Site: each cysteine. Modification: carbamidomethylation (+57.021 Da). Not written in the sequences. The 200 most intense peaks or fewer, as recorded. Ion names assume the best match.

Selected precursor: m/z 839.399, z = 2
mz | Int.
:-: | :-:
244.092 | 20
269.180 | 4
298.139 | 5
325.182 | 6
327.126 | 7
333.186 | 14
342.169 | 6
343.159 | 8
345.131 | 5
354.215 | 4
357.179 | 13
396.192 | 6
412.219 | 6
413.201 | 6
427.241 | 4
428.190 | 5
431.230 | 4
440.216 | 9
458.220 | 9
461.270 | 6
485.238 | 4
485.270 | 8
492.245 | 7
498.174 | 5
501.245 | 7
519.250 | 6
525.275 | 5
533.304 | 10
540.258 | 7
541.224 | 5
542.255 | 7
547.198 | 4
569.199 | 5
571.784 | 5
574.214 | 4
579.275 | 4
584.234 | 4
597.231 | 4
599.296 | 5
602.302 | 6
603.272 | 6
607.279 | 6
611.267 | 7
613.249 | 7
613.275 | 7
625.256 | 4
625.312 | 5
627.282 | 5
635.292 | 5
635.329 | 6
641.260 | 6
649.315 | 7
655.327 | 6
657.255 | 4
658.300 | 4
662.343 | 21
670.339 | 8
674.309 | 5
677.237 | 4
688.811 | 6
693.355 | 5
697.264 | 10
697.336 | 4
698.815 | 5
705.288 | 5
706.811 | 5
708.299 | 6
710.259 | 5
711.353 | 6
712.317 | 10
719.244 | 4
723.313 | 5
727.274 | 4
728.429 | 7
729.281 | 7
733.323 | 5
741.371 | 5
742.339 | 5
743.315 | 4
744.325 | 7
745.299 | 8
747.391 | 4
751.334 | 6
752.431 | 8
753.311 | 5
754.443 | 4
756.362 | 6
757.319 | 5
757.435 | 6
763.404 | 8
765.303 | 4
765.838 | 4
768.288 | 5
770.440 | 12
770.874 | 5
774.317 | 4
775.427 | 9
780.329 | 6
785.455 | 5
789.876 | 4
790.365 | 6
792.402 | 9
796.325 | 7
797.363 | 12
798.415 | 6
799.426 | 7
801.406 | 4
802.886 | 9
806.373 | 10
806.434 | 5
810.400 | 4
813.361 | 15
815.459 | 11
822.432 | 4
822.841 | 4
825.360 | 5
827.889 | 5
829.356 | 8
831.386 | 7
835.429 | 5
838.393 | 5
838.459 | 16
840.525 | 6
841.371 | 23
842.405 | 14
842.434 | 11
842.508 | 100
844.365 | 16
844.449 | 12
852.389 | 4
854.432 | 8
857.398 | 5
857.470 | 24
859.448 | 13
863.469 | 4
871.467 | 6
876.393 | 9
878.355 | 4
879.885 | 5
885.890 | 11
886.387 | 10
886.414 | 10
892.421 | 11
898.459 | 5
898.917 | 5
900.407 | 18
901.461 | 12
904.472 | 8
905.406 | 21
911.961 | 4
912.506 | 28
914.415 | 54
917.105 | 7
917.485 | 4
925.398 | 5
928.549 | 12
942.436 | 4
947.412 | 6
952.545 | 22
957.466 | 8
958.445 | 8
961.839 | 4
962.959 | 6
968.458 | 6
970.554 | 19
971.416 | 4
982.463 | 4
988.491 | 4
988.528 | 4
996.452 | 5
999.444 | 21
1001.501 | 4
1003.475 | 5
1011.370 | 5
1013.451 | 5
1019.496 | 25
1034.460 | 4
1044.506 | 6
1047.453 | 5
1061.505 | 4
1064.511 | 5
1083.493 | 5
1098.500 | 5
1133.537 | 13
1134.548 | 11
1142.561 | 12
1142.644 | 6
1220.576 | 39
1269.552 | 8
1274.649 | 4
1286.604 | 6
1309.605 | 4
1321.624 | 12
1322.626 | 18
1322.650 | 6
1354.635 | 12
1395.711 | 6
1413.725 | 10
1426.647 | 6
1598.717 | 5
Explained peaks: b3 at 244.092 | y3 at 333.186 | b4 at 357.179 | b5-H2O at 440.216 | b5 at 458.220 | y9-H2O(2+) at 501.245 | y5 at 533.304 | y6 at 662.343 | b8 at 774.317 | y7 at 775.427 | y8 at 904.472 | y9-H2O at 1001.501 | y9 at 1019.496 | y10 at 1133.537 | y10 M+1 at 1134.548 | y11 at 1220.576 | y12 at 1321.624 | y12 M+1 at 1322.626
Match: DGALTSNDELESISAR 99%
Elemental formula: C67H112N20O30 | Calculated monoisotopic mass: 1676.7853 Da | Share of listed intensity explained: 15% | Cleavages seen: 10 of 15 | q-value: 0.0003 | Neutral mass: 1676.783 Da | Stretches of unproven order: D1-A3, S12-I13, S14-R16

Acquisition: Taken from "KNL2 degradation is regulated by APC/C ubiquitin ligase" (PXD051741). The sample analysed here came from Arabidopsis thaliana. Experimental condition: extract: IgG bead affinity purification, in-gel tryptic digest. The enzyme used for digestion was trypsin. Mass spectrometer used: maXis.